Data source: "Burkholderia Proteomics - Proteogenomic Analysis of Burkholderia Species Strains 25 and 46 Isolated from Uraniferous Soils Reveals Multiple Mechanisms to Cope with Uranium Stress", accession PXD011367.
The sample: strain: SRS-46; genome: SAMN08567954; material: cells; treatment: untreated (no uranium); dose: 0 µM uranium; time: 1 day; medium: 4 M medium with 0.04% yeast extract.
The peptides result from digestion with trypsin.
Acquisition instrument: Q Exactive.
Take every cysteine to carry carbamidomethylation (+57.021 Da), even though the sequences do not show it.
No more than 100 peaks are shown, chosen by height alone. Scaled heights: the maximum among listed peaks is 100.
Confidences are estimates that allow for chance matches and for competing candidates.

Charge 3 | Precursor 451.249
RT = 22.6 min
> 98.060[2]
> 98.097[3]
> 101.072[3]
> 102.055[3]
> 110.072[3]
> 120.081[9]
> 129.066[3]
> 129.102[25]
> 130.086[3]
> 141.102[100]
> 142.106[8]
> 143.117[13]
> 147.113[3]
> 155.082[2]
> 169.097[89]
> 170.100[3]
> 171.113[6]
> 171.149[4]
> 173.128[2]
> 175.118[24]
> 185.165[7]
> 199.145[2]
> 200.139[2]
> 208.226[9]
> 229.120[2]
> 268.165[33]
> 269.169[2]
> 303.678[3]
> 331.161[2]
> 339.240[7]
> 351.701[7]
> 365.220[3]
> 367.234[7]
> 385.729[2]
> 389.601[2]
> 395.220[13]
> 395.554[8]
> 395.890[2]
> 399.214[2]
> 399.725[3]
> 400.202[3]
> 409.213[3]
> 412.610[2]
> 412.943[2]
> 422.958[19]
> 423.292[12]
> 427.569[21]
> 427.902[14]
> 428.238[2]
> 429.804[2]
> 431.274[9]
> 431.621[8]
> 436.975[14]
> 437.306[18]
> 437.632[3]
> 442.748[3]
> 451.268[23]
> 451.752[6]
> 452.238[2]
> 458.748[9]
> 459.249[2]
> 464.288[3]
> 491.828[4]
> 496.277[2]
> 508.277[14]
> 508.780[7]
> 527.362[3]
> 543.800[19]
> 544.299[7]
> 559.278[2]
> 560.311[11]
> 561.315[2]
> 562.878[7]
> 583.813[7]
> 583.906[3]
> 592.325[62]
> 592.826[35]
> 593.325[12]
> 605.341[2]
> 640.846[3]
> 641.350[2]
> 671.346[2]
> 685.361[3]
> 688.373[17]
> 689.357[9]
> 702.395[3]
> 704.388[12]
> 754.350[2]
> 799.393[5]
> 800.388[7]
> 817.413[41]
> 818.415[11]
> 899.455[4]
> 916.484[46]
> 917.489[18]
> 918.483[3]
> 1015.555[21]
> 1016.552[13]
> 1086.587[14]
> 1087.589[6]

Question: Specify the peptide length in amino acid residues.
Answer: 12 residues.

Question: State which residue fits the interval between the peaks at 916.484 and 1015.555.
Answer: Here the gap is 99.071, a match for valine (V) with its residue mass of 99.068.

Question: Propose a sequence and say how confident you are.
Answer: APPAVVEQEQKR
Chance of being right: 99%

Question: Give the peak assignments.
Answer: a2 at 141.10, b2 at 169.10, y10(2+) at 592.33, y7 at 916.48, y6 at 817.41, y10(2+) M+1 at 592.83, internal PAV at 268.17, y1 at 175.12, y11(3+) at 427.57, y8 at 1015.56, y9(2+) at 543.80, y7 M+1 at 917.49, y5 at 688.37, y8(2+) at 508.28, y9 at 1086.59, y11(3+) M+1 at 427.90, y10(3+) at 395.22, internal AV-CO at 143.12, y8 M+1 at 1016.55, internal PPAVVE at 593.33, y6 M+1 at 818.42, y4 at 560.31, y7(2+) at 458.75, y3 at 431.27, y10(3+) M+1 at 395.55, a2 M+1 at 142.11, internal PAVV at 367.23, y9(2+) M+1 at 544.30, y8(2+) M+1 at 508.78, y6-NH3 at 800.39, y10-NH3(2+) at 583.81, y9 M+1 at 1087.59, internal AV at 171.11, y6-H2O at 799.39, y7-NH3 at 899.46, internal VV-CO at 171.15, y11(2+) at 640.85, internal PPAV at 365.22, internal PPAVV at 464.29, b2 M+1 at 170.10, imm. Q at 101.07, y6-H2O(2+) at 400.20, y6(2+) at 409.21, imm. E at 102.06, y4 M+1 at 561.32, y11(3+) M+2 at 428.24, internal PAVVE at 496.28, y11(2+) M+1 at 641.35, y7(2+) M+1 at 459.25, internal VV at 199.15, y5-NH3 at 671.35, internal PAV M+1 at 269.17, y10(3+) M+2 at 395.89, internal VE at 229.12